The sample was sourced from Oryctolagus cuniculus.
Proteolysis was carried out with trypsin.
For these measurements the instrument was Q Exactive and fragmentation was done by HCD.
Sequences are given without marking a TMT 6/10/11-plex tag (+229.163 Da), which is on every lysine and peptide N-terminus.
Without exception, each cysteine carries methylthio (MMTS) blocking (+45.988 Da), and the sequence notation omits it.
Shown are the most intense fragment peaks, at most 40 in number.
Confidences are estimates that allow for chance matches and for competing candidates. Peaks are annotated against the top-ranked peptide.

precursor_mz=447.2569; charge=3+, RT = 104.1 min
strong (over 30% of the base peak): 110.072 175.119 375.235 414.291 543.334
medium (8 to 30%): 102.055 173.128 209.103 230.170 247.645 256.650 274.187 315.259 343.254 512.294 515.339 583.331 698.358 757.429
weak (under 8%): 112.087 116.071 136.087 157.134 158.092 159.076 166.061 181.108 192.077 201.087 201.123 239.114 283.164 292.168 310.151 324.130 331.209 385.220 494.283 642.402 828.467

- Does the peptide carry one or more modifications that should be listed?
  No modification to report.

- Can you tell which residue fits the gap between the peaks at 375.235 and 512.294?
  A gap of 137.059 fits histidine (H), residue mass 137.059.

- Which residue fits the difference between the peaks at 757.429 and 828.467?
  That is a gap of 71.038, so it matches alanine (A) (residue mass 71.037).

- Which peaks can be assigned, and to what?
  175.119 = y1 +R | 274.187 = y2 +V | 375.235 = y3 +T | 512.294 = y4 +H | 256.650 = y4^2 | 583.331 = y5 +A | 292.168 = y5^2 | 698.358 = y6 +D | 343.254 = b1 +I | 414.291 = b2 +A | 543.334 = b3 +E | 642.402 = b4 +V | 757.429 = b5 +D | 828.467 = b6 +A | 158.092 = y1-NH3 | 494.283 = y4-H2O | 247.645 = y4-H2O^2 | 283.164 = y5-H2O^2 | 315.259 = a1 | 515.339 = a3 | 173.128 = int. TV-CO | 181.108 = int. AH-CO | 201.087 = int. AE | 201.123 = int. TV | 209.103 = int. AH | 239.114 = int. HT | 310.151 = int. AHT | 324.130 = int. DAH | 102.055 = imm. E | 110.072 = imm. H | 112.087 = imm. R-NH3 | 230.170 = intact tag

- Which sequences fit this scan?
  IAEVDAHTVR 0.99